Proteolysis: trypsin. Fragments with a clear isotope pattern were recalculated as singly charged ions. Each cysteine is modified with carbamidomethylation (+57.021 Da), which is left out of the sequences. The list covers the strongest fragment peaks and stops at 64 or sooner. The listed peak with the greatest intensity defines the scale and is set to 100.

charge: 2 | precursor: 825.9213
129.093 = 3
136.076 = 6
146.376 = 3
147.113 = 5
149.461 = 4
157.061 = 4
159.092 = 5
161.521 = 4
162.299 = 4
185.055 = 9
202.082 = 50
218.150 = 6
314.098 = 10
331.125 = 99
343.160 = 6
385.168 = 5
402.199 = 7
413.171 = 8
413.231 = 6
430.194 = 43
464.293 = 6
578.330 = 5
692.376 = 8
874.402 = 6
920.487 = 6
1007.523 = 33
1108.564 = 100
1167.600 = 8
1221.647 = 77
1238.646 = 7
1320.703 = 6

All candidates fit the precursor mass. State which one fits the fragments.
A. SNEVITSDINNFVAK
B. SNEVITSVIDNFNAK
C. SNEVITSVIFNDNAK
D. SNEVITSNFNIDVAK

Choice A (SNEVITSDINNFVAK). Matched b and y fragment ions: 13 for A, 10 for B, 10 for C and 10 for D.

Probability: 99%
Explained peaks: y1 147.113, y2 218.150, y4 464.293, y5 578.330, y6 692.376, y8 920.487, y9 1007.523, y10 1108.564, y11 1221.647, y12 1320.703, b2 202.082, b3 331.125, b4 430.194, b2-NH3 185.055, b3-NH3 314.098, b4-NH3 413.171, a4 402.199, int. NEV 343.160